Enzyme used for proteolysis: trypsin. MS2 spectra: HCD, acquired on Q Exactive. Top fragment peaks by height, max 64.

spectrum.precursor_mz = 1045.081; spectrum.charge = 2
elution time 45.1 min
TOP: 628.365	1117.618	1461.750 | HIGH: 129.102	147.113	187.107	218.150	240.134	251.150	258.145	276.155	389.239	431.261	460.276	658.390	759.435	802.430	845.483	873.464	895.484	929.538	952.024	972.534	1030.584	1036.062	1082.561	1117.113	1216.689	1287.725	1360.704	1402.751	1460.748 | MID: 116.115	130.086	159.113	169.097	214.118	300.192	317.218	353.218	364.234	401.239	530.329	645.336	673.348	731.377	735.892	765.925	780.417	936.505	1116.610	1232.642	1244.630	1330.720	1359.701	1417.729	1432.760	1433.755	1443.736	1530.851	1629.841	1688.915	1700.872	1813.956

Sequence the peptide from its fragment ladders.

Precursor record: m/z 1045.081 | charge 2+ | neutral mass 2088.147 Da.

y series from the C-terminal end, starting value H2O + H+ (19.018):
y1 147.113: +128.095 = K
y2 218.150: +71.037 = A
y3 317.218: +99.068 = V
y4 431.261: +114.043 = N
y5 530.329: +99.068 = V
y? 658.390: +128.061 = a mass that would fit Q, or A + G
y? 759.435: +101.045 = T
y? 929.538: +170.103 = a mass that would fit A + V, or G + L/I
y? 1030.584: +101.046 = T
y? 1117.618: +87.034 = S
y? 1216.689: +99.071 = V
y? 1287.725: +71.036 = A
y? 1402.751: +115.026 = D
y? 1530.851: +128.100 = K
y? 1688.915: +158.064 = a mass that would fit A + S, or G + T
Intact peptide (MH+) less the final y ion: 400.24 = an unresolved gap

Here is the b series, read from the N-terminus and starting from a proton (1.007):
b2 187.107: +186.100 = a mass that would fit S + V
b3 300.192: +113.085 = L/I
b4 401.239: +101.047 = T
b? 802.430: +401.191 = an unresolved gap
b? 873.464: +71.034 = A
b? 972.534: +99.070 = V
b? 1330.720: +358.186 = an unresolved gap

That gives <gap 186.100>LT<gap 158.064>KDAVST<gap 170.103>T<gap 128.061>VNVAK; these steps do not settle the rest. Mass does not tell L from I, so L stands for either.

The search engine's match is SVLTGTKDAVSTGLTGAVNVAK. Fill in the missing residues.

SV weighs 186.100, for the gap of 186.100.
GT weighs 158.069, for the gap of 158.064.
GL weighs 170.106, for the gap of 170.103.
GA weighs 128.059, for the gap of 128.061.
Calculated mass 2088.143 Da; observed 2088.147 Da.

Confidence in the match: 99%
Annotated peaks:
ion	m/z
y(1)-H2O	129.102
y(1)-NH3	130.086
y(1)	147.113
a(2)	159.113
b(2)-H2O	169.097
b(2)	187.107
int(VN)	214.118
y(2)	218.150
int(AVS-H2O)	240.134
int(AVS)	258.145
b(3)	300.192
y(3)	317.218
b(4)	401.239
y(4)	431.261
y(5)	530.329
y(7)	658.390
b(16)-H2O^2	735.892
y(8)	759.435
y(16)^2	765.925
b(17)^2	780.417
b(8)	802.430
b(9)	873.464
y(19)^2	895.484
y(10)	929.538
b(20)^2	936.505
y(20)^2	952.024
b(10)	972.534
y(11)	1030.584
y(12)	1117.618
y(13)	1216.689
y(14)	1287.725
b(14)	1330.720
y(15)	1402.751
y(16)	1530.851
y(18)	1688.915
Apparently also in the isolation window: RLLLFSDGNSQGATPAAIEK, 2+, precursor 1044.56. Ions: y(2) 276.155, y(3) 389.239, y(4) 460.276, y(6) 628.365, b(7) 845.483, b(13) 1359.701, b(14) 1460.748